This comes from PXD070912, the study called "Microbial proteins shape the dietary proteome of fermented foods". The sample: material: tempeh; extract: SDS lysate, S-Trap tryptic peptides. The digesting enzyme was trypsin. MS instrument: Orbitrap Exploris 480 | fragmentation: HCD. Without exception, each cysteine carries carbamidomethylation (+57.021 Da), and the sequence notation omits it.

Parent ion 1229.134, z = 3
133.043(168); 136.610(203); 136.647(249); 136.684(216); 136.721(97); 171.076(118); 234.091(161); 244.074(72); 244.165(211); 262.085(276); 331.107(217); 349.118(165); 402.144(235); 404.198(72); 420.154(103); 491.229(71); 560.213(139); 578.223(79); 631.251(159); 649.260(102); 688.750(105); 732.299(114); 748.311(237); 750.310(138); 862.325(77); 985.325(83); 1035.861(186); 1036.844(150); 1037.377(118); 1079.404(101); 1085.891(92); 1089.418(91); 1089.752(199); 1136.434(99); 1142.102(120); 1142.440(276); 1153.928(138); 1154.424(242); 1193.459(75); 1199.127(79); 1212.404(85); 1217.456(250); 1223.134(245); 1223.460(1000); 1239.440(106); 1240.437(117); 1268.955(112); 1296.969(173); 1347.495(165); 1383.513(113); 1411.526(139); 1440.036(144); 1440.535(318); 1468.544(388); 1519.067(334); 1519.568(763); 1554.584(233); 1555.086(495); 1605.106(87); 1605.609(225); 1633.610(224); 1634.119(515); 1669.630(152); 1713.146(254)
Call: CTSAGTATGGGATGGGDHVTCSCGEHCGCNPCSCPK
Probability correct: 99%
Alternatives: none
Elemental formula: C137H217N49O57S7; Theoretical neutral mass: 3684.3633 Da; Bond coverage: 21 of 35; Neutral mass: 3684.380 Da
What each peak is: 244.165: y2+, 404.198: y3+, 491.229: y4+, 748.311: y6+, 1079.404: y9+, 1239.440: y10+, 688.750: y11++, 985.325: y16++, 1035.861: y17++, 1153.928: y19++, 1296.969: y23++, 1347.495: y24++, 1411.526: y26++, 1440.036: y27++, 1468.544: y28++, 1519.067: y29++, 1554.584: y30++, 1605.106: y31++, 1633.610: y32++, 1142.102: y34+++, 262.085: b2+, 349.118: b3+, 420.154: b4+, 578.223: b6+, 649.260: b7+, 750.310: b8+, 244.074: b2-H2O+, 331.107: b3-H2O+, 402.144: b4-H2O+, 560.213: b6-H2O+, 631.251: b7-H2O+, 732.299: b8-H2O+, 133.043: a1+, 234.091: a2+, 1223.134: prec-H2O+++, 1223.460: prec-NH3+++, 1142.440: y34+++ isotope, 1154.424: y19++ isotope, 1240.437: y10+ isotope, 1440.535: y27++ isotope, 1519.568: y29++ isotope, 1555.086: y30++ isotope, 1605.609: y31++ isotope, 1634.119: y32++ isotope